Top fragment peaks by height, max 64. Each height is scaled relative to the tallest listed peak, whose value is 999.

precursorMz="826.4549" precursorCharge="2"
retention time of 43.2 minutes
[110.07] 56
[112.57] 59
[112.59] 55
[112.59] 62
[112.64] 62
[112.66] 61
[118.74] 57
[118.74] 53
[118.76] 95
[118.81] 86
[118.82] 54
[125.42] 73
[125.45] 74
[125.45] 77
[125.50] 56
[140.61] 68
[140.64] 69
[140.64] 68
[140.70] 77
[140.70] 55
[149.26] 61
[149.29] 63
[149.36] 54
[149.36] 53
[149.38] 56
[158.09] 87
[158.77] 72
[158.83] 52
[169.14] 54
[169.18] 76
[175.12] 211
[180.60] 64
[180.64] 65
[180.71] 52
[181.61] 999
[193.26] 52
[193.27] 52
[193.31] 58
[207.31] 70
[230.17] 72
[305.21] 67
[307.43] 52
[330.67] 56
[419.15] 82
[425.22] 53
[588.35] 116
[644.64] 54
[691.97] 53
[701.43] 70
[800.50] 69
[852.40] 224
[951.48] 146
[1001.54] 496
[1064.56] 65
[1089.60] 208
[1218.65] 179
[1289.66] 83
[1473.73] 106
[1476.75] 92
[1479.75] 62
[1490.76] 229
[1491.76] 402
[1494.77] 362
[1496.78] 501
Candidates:
#1 [TMTpro]-EEAW[Dioxidation]VIGSVVAR - 90%
Modifications: a TMTpro tag on the N-terminus and dioxidation on W4
Molecular formula: C67[13C]7H119N17[15N]2O23
Error: +3.1 ppm
Matched intensity: 28%
Cleavages seen: 6 of 11
Protein match: Trifunctional purine biosynthetic protein adenosine-3 (GART, P22102)
Protein positions: 758-769
Stretches of unproven order: A3-W4, G7-A11
Identified fragments:
y1 175.12
y6 588.35
y7 701.43
y8 800.50
y10 1089.60
y11 1218.65
b4 852.40
b5 951.48
b6 1064.56
y1-17 158.09
y9-17 1001.54
b9-18 1289.66
int. EAW[Dioxidation] 419.15
tag ion 305.21

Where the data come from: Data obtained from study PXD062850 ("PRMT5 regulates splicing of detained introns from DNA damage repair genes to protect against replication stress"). Taxonomy: Homo sapiens. Urea lysis, reduction and alkylation, chloroform-methanol precipitation, LysC/trypsin digestion, TMT labelling, basic pH reversed-phase fractionation (96 concatenated to 24, 12 analysed), LC-MS/MS on Orbitrap Eclipse. Conditions of this sample: material: Merkel cell carcinoma cells. Digestion was done with trypsin. Fragmentation: HCD; instrument: Orbitrap Eclipse.